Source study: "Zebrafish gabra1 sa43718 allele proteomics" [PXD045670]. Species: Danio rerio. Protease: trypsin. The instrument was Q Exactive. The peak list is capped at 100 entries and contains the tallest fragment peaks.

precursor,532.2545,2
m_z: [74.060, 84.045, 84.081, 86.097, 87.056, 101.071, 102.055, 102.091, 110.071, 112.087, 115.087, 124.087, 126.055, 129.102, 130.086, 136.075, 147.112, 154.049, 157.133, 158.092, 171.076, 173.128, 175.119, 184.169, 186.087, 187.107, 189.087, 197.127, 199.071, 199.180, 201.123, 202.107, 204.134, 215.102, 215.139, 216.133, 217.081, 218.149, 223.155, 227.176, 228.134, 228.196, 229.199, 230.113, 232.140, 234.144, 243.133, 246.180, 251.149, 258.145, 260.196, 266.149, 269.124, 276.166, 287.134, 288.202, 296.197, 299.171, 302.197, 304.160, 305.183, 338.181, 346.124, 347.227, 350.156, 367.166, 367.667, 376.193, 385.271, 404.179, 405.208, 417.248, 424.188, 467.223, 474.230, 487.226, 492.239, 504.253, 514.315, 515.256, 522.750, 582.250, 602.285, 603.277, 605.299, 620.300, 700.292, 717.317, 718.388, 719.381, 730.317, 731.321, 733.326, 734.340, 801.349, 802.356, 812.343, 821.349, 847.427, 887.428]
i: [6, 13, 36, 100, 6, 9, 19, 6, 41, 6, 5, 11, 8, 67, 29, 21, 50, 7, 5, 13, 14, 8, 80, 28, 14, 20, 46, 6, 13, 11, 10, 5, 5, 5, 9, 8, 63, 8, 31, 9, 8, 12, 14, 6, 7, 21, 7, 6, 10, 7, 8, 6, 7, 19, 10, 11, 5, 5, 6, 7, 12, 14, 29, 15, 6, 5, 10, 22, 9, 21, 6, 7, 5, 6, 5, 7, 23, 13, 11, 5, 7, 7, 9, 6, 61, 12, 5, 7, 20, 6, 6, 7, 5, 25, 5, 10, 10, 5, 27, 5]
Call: SEEITQGSGR (98%)
Mods: none
Molecular formula: C41H70N14O19
Explained intensity: 38%
Bonds covered: 7 of 9
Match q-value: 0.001
Protein: Adducin 2 (beta) (add2, F1QTE3)
Location: 450-459
Taxon: Danio rerio
Neutral mass: 1062.494 Da
Order not fixed by the main ion series: S1-E2, G7-S8
Fragment annotation:
74.060: imm. T
84.045: imm. E-H2O
86.097: imm. L/I
101.071: imm. Q
102.055: imm. E
112.087: imm. R-NH3
158.092: y1-NH3
175.119: y1
189.087: a2
199.071: b2-H2O
217.081: b2
232.140: y2
269.124: int. TQG-H2O
287.134: int. TQG
346.124: b3
376.193: y4
487.226: y5-NH3
504.253: y5
605.299: y6
718.388: y7
847.427: y8
Likely also present: ESLNQSETR, 2+, precursor 532.25. Ions: y2 276.166, y3 405.208, y4 492.239, y5 620.300, y6 734.340